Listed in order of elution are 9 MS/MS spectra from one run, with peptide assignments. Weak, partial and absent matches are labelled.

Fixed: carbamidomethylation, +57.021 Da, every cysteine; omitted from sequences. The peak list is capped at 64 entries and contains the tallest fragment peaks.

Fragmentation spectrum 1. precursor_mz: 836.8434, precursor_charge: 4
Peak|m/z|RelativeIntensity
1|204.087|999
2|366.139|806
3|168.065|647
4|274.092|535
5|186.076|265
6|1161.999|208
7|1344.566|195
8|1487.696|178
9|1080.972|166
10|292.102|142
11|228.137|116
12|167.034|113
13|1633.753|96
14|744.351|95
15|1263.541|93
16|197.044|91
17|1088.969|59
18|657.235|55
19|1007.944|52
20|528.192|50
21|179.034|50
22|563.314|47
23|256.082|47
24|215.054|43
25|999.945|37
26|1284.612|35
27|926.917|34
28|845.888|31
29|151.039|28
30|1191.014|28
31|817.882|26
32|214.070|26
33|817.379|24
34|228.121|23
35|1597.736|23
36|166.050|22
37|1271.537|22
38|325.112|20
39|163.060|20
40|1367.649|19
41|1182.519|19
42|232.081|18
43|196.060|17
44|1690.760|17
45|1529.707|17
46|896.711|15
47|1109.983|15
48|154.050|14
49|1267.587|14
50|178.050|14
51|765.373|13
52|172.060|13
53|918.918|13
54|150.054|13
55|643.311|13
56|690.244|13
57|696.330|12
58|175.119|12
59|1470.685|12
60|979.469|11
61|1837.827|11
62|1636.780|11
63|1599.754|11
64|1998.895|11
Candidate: YKN[+2059.7349]NSDISSTR (probable, 90%)
Precursor neutral mass: 3343.344 Da
Residues whose order the peaks leave open: Y1-N4, S5-D6, I7-T10
Fragment ions:
- 168.065: oxonium HexNAc-2H2O
- 175.119: y1
- 186.076: oxonium HexNAc-H2O
- 204.087: oxonium HexNAc
- 274.092: oxonium NeuAc-H2O
- 292.102: oxonium NeuAc
- 366.139: oxonium HexHexNAc
- 528.192: oxonium Hex2HexNAc
- 563.314: y5
- 657.235: oxonium HexHexNAcNeuAc
- 744.351: Y1++
- 765.373: y7
- 817.379: b7-H2O
- 845.888: Y2++
- 918.918: Y2+Fuc++
- 926.917: Y3++
- 1007.944: Y4++
- 1088.969: Y5++
- 1284.612: Y0
- 1487.696: Y1
- 1633.753: Y1+Fuc
- 1690.760: Y2

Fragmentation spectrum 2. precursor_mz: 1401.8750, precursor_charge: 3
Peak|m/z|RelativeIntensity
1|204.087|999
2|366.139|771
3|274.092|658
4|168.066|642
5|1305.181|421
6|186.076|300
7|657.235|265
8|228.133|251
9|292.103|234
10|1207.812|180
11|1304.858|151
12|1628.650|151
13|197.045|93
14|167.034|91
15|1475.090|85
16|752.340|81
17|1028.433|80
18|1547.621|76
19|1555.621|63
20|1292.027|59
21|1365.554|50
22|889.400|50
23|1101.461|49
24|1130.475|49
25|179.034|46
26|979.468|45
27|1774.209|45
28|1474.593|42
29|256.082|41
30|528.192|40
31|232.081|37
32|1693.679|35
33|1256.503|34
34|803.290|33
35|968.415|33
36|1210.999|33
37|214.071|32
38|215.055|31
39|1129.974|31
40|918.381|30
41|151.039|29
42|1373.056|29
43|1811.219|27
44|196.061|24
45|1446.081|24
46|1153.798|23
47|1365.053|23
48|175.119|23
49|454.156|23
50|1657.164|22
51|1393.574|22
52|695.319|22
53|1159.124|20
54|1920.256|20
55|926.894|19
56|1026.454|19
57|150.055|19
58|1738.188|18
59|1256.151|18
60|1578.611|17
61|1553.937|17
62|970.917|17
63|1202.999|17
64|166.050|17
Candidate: unknown
Precursor neutral mass: 4202.603 Da

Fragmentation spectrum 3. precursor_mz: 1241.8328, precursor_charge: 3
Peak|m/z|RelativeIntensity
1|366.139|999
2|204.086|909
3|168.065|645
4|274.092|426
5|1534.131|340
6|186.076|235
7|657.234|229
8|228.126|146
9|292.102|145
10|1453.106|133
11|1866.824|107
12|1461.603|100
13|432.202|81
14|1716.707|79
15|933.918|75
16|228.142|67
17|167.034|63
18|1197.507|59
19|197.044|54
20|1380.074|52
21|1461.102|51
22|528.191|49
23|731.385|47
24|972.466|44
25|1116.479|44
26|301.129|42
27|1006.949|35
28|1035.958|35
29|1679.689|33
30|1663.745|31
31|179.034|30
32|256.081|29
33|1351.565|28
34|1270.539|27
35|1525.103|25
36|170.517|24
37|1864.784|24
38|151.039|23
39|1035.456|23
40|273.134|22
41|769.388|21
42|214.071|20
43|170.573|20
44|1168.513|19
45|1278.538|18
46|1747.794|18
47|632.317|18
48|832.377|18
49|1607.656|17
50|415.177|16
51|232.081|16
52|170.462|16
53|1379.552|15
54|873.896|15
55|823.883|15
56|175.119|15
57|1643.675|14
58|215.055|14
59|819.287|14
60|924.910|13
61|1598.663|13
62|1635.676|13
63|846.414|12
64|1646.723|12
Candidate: HYTN[+2059.7349]SSQDVTVPCR (probable, 90%)
Precursor neutral mass: 3722.477 Da
Residues whose order the peaks leave open: H1-Y2, T3-Q7, T10-V11, P12-C13
Fragment ions:
- 168.065: oxonium HexNAc-2H2O
- 175.119: y1
- 186.076: oxonium HexNAc-H2O
- 204.086: oxonium HexNAc
- 273.134: a2
- 274.092: oxonium NeuAc-H2O
- 292.102: oxonium NeuAc
- 301.129: b2
- 366.139: oxonium HexHexNAc
- 415.177: y3-NH3
- 432.202: y3
- 528.191: oxonium Hex2HexNAc
- 632.317: y5
- 657.234: oxonium HexHexNAcNeuAc
- 731.385: y6
- 832.377: Y0++
- 846.414: y7
- 933.918: Y1++
- 1006.949: Y1+Fuc++
- 1035.456: Y2++
- 1035.958: Y2++ isotope
- 1197.507: Y4++
- 1278.538: Y5++
- 1663.745: Y0
- 1866.824: Y1

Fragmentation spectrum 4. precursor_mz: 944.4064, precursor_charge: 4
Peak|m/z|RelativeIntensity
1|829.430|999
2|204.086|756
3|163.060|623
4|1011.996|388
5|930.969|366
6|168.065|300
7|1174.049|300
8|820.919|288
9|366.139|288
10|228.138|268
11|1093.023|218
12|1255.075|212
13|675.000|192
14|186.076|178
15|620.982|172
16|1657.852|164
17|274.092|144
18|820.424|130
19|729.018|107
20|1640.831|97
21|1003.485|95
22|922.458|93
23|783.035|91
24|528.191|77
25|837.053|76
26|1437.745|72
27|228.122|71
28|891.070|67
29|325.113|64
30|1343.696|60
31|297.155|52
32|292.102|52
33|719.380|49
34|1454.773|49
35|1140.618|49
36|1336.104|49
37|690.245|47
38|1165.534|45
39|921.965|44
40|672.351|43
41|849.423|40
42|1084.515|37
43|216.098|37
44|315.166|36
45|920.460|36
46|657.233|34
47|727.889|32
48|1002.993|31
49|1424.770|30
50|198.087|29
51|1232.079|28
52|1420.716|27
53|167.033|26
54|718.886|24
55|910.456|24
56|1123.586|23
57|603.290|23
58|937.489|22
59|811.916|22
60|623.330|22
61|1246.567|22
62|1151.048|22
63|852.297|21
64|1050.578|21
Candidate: QSVPAHFVALN[+2319.8358]GSK (probable, 90%)
Precursor neutral mass: 3773.596 Da
Residues whose order the peaks leave open: Q1-S2, P4-A9, N11-K14
Fragment ions:
- 168.065: oxonium HexNAc-2H2O
- 186.076: oxonium HexNAc-H2O
- 198.087: b2-H2O
- 204.086: oxonium HexNAc
- 216.098: b2
- 274.092: oxonium NeuAc-H2O
- 292.102: oxonium NeuAc
- 297.155: b3-H2O
- 315.166: b3
- 366.139: oxonium HexHexNAc
- 528.191: oxonium Hex2HexNAc
- 603.290: b6-NH3
- 620.982: Y2+++
- 623.330: internal PAHFVA
- 657.233: oxonium HexHexNAcNeuAc
- 675.000: Y3+++
- 727.889: Y0++
- 729.018: Y4+++
- 783.035: Y5+++
- 829.430: Y1++
- 849.423: b8-NH3
- 920.460: b9-NH3
- 930.969: Y2++
- 937.489: b9
- 1011.996: Y3++
- 1050.578: b10
- 1093.023: Y4++
- 1123.586: y11-NH3
- 1140.618: y11
- 1174.049: Y5++
- 1454.773: Y0
- 1657.852: Y1

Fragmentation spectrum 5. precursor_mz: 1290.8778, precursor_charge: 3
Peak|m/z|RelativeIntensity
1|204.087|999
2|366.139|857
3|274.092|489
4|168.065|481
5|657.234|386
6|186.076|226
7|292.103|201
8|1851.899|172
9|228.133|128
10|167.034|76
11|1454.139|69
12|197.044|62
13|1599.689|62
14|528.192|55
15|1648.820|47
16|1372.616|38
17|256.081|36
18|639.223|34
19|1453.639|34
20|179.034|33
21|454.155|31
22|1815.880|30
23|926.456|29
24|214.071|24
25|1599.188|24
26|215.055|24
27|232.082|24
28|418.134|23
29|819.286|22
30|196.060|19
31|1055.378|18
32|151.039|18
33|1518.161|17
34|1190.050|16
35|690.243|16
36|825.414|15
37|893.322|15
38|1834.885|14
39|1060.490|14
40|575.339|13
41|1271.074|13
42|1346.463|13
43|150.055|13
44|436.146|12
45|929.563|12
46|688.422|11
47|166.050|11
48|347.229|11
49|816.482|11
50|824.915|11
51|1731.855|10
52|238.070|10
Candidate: NTTCQDLQIEVTVK with an N-glycan of about 2222 Da, composition not settled (probable, 90%)
Precursor neutral mass: 3869.612 Da
Fragment ions:
- 168.065: oxonium HexNAc-2H2O
- 186.076: oxonium HexNAc-H2O
- 204.087: oxonium HexNAc
- 274.092: oxonium NeuAc-H2O
- 292.103: oxonium NeuAc
- 347.229: y3
- 366.139: oxonium HexHexNAc
- 528.192: oxonium Hex2HexNAc
- 575.339: y5
- 657.234: oxonium HexHexNAcNeuAc
- 688.422: y6
- 816.482: y7
- 824.915: Y0++
- 825.414: Y0++ isotope
- 926.456: Y1++
- 929.563: y8
- 1190.050: Y4++
- 1271.074: Y5++
- 1648.820: Y0
- 1851.899: Y1

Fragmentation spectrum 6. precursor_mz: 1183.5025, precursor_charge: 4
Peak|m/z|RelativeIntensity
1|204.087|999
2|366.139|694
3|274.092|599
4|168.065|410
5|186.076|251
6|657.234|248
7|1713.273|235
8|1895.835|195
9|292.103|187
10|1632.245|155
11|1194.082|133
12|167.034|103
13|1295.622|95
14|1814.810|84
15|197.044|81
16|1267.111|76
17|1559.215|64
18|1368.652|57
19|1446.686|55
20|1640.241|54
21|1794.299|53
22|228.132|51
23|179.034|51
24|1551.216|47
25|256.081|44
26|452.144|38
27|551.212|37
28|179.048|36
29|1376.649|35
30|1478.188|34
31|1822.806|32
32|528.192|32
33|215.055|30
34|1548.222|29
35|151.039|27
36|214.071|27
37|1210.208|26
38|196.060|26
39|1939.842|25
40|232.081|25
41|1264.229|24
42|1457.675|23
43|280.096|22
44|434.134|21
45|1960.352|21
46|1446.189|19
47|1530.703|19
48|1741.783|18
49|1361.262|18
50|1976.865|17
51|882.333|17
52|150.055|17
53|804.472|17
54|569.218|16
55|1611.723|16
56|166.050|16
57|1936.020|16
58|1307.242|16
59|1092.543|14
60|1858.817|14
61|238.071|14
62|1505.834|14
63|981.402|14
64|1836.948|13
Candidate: no reliable match
Precursor neutral mass: 4729.981 Da

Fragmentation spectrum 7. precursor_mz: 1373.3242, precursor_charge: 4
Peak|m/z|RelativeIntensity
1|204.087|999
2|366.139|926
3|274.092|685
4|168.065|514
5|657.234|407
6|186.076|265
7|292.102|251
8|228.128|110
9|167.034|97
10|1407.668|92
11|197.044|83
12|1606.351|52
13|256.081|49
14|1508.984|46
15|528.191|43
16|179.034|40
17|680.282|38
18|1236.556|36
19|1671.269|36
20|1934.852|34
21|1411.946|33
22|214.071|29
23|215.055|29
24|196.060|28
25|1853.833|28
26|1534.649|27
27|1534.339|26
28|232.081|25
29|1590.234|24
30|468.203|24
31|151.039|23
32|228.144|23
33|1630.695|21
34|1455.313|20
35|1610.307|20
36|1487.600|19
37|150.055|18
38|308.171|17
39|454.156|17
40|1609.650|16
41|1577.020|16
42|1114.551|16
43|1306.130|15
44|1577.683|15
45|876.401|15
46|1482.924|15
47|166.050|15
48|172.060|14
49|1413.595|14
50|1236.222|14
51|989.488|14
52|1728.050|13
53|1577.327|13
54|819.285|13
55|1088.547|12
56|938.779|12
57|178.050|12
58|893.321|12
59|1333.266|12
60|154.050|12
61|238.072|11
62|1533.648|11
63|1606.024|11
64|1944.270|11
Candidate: LGHCPDPVLVNGEFSSSGPVNVSDK, glycosylated (about 2879 Da of glycan, composition uncertain) (probable, 90%)
Precursor neutral mass: 5489.268 Da
Fragment ions:
- 168.065: oxonium HexNAc-2H2O
- 186.076: oxonium HexNAc-H2O
- 204.087: oxonium HexNAc
- 274.092: oxonium NeuAc-H2O
- 292.102: oxonium NeuAc
- 308.171: b3
- 366.139: oxonium HexHexNAc
- 468.203: b4
- 528.191: oxonium Hex2HexNAc
- 657.234: oxonium HexHexNAcNeuAc
- 680.282: b6
- 876.401: b8
- 938.779: Y1+++
- 989.488: b9
- 1088.547: b10
- 1306.130: Y0++
- 1407.668: Y1++
- 1590.234: Y3++
- 1671.269: Y4++
- 1853.833: b18

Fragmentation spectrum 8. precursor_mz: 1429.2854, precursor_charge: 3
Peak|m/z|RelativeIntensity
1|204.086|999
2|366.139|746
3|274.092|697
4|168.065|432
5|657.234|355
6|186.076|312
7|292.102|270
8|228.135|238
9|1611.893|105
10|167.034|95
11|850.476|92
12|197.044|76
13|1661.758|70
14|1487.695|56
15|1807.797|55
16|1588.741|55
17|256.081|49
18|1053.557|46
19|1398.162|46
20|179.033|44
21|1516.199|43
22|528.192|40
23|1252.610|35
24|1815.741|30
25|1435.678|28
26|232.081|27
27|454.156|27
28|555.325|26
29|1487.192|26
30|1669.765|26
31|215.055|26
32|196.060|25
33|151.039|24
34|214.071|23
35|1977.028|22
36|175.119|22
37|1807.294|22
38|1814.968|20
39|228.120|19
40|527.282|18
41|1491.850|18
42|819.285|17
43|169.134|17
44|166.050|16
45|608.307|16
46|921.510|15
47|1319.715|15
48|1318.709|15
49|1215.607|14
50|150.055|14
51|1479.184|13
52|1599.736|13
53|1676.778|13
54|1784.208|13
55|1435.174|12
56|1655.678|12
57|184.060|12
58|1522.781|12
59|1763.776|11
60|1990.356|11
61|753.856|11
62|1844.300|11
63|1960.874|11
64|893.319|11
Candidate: no reliable match
Precursor neutral mass: 4284.834 Da

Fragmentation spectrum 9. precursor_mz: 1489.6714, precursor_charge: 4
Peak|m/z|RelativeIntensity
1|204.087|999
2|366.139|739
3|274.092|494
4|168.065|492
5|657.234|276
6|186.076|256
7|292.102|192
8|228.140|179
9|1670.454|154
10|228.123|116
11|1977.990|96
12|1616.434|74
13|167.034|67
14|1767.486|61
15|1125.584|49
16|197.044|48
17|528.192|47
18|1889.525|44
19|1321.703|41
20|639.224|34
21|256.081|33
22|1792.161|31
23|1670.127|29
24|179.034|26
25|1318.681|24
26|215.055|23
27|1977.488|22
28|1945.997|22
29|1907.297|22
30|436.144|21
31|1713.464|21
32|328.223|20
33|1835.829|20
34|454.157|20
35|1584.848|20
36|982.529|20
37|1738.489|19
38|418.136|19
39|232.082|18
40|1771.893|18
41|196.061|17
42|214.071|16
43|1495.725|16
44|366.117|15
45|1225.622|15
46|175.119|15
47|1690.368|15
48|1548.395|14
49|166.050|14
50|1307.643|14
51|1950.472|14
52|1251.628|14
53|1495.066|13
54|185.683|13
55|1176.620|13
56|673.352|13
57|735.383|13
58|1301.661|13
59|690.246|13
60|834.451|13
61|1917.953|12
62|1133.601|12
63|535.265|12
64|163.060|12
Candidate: IITILEEEM[+15.9949]N[+2204.7724]VSVCGLYTYGKPVPGHVTVSICR (probable, 90%)
Precursor neutral mass: 5954.656 Da
Residues whose order the peaks leave open: I1-T3, I4-V11, S12-K21, P22-V23, P24-H26, T28-V29, S30-C32
Fragment ions:
- 168.065: oxonium HexNAc-2H2O
- 175.119: y1
- 186.076: oxonium HexNAc-H2O
- 204.087: oxonium HexNAc
- 274.092: oxonium NeuAc-H2O
- 292.102: oxonium NeuAc
- 328.223: b3
- 366.139: oxonium HexHexNAc
- 528.192: oxonium Hex2HexNAc
- 535.265: y4
- 657.234: oxonium HexHexNAcNeuAc
- 735.383: y6
- 834.451: y7
- 1125.584: y10
- 1225.622: y22++
- 1301.661: b11
- 1321.703: y12
- 1548.395: Y5+++
- 1977.488: Y1++
- 1977.990: Y1++ isotope

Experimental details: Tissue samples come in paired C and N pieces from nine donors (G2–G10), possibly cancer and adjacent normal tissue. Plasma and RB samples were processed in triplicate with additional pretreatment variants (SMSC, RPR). Proteins digested either in solution (ISD) or by protein aggregation capture (PAC); optional plasma pretreatments coded SMSC and RPR; LC-MS/MS proteomics. Recorded for this sample: material: serum. Enzymatic digestion was performed using trypsin. Which fragmentation method? HCD.